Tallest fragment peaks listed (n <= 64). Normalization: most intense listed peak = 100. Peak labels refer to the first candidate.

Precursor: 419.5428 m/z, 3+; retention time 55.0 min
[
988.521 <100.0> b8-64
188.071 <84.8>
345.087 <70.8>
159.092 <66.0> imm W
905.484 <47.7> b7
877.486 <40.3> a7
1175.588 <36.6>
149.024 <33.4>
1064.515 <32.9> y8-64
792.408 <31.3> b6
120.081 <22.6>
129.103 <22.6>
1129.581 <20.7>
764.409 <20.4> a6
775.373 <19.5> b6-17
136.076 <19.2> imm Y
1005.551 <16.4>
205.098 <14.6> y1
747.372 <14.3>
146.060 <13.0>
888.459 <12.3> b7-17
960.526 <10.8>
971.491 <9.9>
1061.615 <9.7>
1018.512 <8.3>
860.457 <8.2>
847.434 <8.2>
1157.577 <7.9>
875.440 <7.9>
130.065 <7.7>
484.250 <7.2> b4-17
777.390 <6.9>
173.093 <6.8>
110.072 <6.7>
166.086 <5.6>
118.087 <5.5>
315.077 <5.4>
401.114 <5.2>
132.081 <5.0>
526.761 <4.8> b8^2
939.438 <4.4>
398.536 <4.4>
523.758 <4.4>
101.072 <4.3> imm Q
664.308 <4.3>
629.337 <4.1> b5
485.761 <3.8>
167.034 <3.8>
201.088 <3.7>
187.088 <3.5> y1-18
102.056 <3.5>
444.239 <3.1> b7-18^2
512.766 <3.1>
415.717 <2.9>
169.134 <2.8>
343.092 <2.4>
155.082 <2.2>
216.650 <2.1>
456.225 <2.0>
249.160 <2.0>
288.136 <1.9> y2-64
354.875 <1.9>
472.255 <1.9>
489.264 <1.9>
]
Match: KTRDQYLM[Oxidation]W (prob. 98%)
PTMs: oxidation on M8
Molecular formula: C56H85N15O16S
Calculated monoisotopic mass: 1255.6019 Da
Error: +3.7 ppm
Matched intensity: 46%
Cleavages seen: 4 of 8
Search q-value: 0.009
Protein: Phosphatidylinositol 3-kinase regulatory subunit alpha (PIK3R1, P27986)
Measured neutral mass: 1255.607 Da

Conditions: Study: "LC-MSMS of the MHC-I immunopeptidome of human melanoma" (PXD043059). The sample was sourced from Homo sapiens. Experimental condition: extract: MHC class I immunoprecipitated peptides. The experiment did not involve protease digestion of the sample. The spectra were recorded on orbitrap.